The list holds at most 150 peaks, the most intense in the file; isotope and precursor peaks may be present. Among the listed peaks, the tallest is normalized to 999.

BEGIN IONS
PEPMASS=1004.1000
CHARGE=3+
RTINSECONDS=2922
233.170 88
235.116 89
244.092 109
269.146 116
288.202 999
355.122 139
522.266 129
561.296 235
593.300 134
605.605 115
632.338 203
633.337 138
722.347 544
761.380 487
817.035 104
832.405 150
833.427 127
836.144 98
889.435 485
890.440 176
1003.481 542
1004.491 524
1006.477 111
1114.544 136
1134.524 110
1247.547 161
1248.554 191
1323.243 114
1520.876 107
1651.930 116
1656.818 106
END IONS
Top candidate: STPHVAEPAEN[Deamidated]EQDEQDENGAEASADLR
Assignment confidence: 0.30
Runners-up: STPHVAEPAENEQDEQ[Deamidated]DENGAEASADLR, 0.20; STPHVAEPAENEQ[Deamidated]DEQDENGAEASADLR, 0.20; STPHVAEPAENEQDEQDENGAEASADLR with an M+1 precursor, 0.10
Protein: Moesin (MSN, P26038)
Protein positions: 468-495
Organism: Homo sapiens
Precursor neutral mass: 3009.278 Da
Peak annotations for the first candidate:
235.116: int(PH)
244.092: int(QD)
288.202: y2
522.266: b5
561.296: y5
593.300: b6
632.338: y6
633.337: y6 M+1
722.347: b7
761.380: y7
832.405: y8
889.435: y9
890.440: y9 M+1
1134.524: b11
1247.547: y12
1248.554: y12 M+1

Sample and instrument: Organism of origin: Homo sapiens. Sample details: material: saphenous vein tissue; clinical group: normal saphenous vein; extract: 0.5 M NaCl extract. The data were collected using HCD fragmentation.